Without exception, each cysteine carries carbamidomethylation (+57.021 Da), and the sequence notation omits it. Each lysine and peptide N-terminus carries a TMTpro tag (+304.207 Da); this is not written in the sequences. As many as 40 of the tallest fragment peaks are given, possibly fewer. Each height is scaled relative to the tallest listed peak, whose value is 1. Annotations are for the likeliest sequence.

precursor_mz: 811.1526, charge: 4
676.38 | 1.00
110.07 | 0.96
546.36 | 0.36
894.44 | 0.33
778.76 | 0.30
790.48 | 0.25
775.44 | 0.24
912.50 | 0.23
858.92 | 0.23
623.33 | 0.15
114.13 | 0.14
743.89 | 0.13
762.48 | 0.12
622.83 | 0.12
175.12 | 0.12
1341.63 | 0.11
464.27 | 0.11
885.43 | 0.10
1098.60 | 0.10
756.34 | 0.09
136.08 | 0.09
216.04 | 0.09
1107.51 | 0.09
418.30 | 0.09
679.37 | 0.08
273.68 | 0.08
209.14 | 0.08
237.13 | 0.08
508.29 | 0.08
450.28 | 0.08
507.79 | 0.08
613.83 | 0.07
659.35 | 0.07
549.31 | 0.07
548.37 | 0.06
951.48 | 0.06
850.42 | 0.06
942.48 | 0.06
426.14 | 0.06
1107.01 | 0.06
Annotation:
175.12,y(1) +R
508.29,y(4) +GLY
676.38,y(6) +PA
775.44,y(7) +V
912.50,y(8) +H
1098.60,y(10) +SV
1341.63,y(11) +Y(ph)
418.30,b(1) +L
546.36,b(2) +Q
790.48,b(4) +PF
464.27,b(5)++ +H
507.79,b(6)++ +S
622.83,b(8)++ +TE
679.37,b(9)++ +L
743.89,b(10)++ +E
858.92,b(12)++ +DD
894.44,b(13)++ +A
659.35,y(6)-NH3
549.31,b(7)-H2O++
613.83,b(8)-H2O++
885.43,b(13)-H2O++
942.48,b(14)-NH3++
1107.01,b(16)-H2O++
762.48,a(4)
209.14,VH-CO internal
237.13,VH internal
110.07,imm(H)
136.08,imm(Y)
216.04,imm(Y(ph))
623.33,b(8)++ iso1
1107.51,b(16)-H2O++ iso1
Suggested sequence: LQPFHSTELEDDAIY(ph)SVHVPAGLYR (confidence 99%)
Mods: phosphorylation on Y15
Formula: C138[13C]7H219N34[15N]2O46P
Calculated mass: 3240.5817 Da
Cleavages seen: 17 of 24
Residues the ladder does not order: P3-F4, T7-E8, S16-V17, P20-A21, G22-Y24

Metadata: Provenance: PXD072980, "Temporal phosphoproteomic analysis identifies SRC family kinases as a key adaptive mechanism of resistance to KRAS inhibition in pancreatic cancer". The biological source of the sample is Homo sapiens. Recorded for this sample: strain: Panc 04.03; material: pancreatic cancer cells. The proteins had been digested by trypsin. Fragmentation by HCD; spectra measured on Orbitrap Exploris 480.